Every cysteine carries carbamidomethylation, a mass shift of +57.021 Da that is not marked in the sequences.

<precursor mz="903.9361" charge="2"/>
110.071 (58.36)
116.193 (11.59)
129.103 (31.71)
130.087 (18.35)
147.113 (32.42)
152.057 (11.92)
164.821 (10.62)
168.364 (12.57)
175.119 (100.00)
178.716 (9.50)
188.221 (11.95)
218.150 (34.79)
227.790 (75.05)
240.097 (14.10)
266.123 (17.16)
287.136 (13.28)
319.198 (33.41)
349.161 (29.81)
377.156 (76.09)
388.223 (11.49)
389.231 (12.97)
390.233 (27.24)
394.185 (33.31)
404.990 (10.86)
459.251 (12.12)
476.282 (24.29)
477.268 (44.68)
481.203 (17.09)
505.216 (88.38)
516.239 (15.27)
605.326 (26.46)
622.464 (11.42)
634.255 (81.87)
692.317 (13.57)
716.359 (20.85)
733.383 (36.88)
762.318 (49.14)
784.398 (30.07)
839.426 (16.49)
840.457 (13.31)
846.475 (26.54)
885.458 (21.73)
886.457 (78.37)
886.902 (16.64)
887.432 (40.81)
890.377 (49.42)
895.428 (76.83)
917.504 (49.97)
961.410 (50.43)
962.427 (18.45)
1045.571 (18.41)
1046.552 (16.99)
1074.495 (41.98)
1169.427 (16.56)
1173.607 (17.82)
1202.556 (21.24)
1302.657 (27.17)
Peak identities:
y1	147.113
y2	218.150
y3	319.198
y4	390.233
y5	477.268
y6	605.326
y7	733.383
y8	846.475
y9	917.504
y9 2+	459.251
y10	1045.571
y11	1173.607
y12	1302.657
y14 2+	784.398
b2	240.097
b3	377.156
b4	505.216
b5	634.255
b6	762.318
b7	890.377
b8	961.410
b8 2+	481.203
b9	1074.495
b10	1202.556
y1-H2O	129.103
y1-NH3	130.087
y7-NH3	716.359
y15-H2O 2+	839.426
a3	349.161
p-NH3 2+	895.428
QH internal	266.123
QSA internal	287.136
QHQ internal	394.185
H immonium	110.071
Top hit: (pyro)-QQHQEQQALQQSATAK [confident, 99%]
Modifications: cyclisation to pyroglutamate on the N-terminus
Molecular formula: C74H119N25O28
Explained intensity: 68%
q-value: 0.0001
Source protein: Early endosome antigen 1 (Eea1, Q8BL66)
Protein positions: 488-503
Species: Mus musculus
Precursor neutral mass: 1805.858 Da
Residues whose order the peaks leave open: Q1-Q2

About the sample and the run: The sample derives from Mus musculus. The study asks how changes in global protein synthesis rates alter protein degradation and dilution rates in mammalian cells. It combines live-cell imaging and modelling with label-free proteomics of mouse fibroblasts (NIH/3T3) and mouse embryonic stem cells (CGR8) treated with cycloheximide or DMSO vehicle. Proteins were proteolysed with trypsin. Which instrument and fragmentation? Orbitrap Exploris 480 and HCD.